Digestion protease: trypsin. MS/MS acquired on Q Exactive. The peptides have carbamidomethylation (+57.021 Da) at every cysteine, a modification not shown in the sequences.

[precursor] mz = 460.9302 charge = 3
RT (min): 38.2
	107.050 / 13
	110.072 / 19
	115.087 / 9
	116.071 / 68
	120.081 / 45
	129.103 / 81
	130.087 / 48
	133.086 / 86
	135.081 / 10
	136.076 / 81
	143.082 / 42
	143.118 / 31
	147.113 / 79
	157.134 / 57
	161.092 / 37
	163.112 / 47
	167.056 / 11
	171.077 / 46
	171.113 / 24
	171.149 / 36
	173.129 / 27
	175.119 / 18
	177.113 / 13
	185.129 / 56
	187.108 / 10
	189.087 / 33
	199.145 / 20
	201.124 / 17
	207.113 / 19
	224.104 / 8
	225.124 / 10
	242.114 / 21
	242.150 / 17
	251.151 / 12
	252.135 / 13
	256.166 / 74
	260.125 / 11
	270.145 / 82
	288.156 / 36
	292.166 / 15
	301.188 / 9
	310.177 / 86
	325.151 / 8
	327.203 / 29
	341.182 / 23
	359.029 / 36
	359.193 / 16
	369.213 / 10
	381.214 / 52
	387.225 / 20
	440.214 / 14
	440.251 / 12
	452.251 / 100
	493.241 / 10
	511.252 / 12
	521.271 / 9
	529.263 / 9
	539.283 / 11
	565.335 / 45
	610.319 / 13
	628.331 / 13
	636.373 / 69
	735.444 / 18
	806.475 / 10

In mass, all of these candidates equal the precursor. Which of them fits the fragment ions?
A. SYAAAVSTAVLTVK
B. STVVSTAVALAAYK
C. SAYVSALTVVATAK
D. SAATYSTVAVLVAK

Which one? B, STVVSTAVALAAYK.

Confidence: almost certain, 99%
Ions assigned: int. AA-CO = 115.087 | y1-H2O = 129.103 | y1-NH3 = 130.087 | immonium Y = 136.076 | int. AA = 143.082 | int. AV-CO = 143.118 | y1 = 147.113 | int. AL-CO = 157.134 | a2 = 161.092 | b2-H2O = 171.077 | int. AV = 171.113 | int. VV-CO = 171.149 | int. TV-CO = 173.129 | int. AL = 185.129 | int. VS = 187.108 | b2 = 189.087 | int. VV = 199.145 | int. TV = 201.124 | int. STA-H2O = 242.114 | int. AVA = 242.150 | int. ALA = 256.166 | int. STA = 260.125 | b3-H2O = 270.145 | b3 = 288.156 | y2-H2O = 292.166 | y2 = 310.177 | int. ALAA = 327.203 | int. VSTA = 359.193 | b4-H2O = 369.213 | y3 = 381.214 | b4 = 387.225 | y4 = 452.251 | y5 = 565.335 | b7-H2O = 628.331 | y6 = 636.373 | y7 = 735.444 | y8 = 806.475